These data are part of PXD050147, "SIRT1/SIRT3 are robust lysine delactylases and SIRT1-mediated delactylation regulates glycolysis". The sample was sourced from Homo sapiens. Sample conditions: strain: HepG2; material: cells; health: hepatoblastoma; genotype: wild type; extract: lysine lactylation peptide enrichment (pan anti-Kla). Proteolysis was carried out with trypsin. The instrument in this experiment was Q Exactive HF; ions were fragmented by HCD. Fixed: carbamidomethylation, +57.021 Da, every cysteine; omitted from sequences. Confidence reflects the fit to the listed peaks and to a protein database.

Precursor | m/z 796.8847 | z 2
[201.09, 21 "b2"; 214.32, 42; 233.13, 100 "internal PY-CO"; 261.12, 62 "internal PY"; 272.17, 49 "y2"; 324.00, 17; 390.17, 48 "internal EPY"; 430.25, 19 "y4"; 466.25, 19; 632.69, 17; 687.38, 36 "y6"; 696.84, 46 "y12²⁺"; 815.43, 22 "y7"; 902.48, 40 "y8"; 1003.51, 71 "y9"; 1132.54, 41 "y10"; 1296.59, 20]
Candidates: {"AEPYETSQGK[+72.0211]GTPR": 0.90}
Molecular formula: C67H105N19O26
Calculated mass: 1591.7478 Da
Matched intensity: 83%
Cleavages seen: 8 of 13
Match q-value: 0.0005
From protein: Serine/threonine-protein kinase tousled-like 2 (TLK2, Q86UE8)